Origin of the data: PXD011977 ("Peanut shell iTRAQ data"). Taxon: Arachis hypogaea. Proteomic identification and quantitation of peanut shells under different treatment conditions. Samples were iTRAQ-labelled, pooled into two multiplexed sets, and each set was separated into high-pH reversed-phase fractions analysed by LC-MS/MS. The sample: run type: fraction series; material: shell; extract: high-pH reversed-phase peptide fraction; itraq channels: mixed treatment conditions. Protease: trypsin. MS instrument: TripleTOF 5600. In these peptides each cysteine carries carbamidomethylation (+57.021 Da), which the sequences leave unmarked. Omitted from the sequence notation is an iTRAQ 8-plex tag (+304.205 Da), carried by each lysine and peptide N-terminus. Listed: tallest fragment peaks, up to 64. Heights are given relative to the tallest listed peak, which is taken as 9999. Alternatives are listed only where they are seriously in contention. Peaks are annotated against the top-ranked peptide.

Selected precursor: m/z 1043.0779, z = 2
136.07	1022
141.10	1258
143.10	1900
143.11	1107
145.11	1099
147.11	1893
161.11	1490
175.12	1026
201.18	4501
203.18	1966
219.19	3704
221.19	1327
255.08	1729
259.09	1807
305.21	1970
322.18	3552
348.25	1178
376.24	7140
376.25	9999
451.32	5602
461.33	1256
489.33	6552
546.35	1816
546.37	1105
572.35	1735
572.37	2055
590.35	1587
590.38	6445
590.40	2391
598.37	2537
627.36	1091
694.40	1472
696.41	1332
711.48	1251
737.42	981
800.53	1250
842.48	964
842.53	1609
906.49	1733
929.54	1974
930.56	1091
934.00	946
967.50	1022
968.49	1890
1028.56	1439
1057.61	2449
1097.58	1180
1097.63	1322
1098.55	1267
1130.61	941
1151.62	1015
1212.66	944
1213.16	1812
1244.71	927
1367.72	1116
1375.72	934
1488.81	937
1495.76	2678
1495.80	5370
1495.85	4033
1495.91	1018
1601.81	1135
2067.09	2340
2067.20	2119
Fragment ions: 451.32 y(1) +K | 711.48 y(3) +LF | 1028.56 y(6) +GEM | 1495.80 y(10) | 376.25 b(1) +A | 489.33 b(2) +L | 590.38 b(3) +T | 800.53 b(5) +PL | 929.54 b(6) +E | 1057.61 b(7) +Q | 572.37 b(3)-H2O | 1097.63 b(8)-NH3 | 348.25 a(1) | 461.33 a(2) | 305.21 tag ion
Best hit: ALTPLEQGEMLFK
Confidence: confident
PTMs: only the fixed ones; Elemental formula: C81[13C]14H157N21[15N]2O26S; Precursor error: -18.6 ppm; Share of listed intensity explained: 37%; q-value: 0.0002; Precursor neutral mass: 2084.141 Da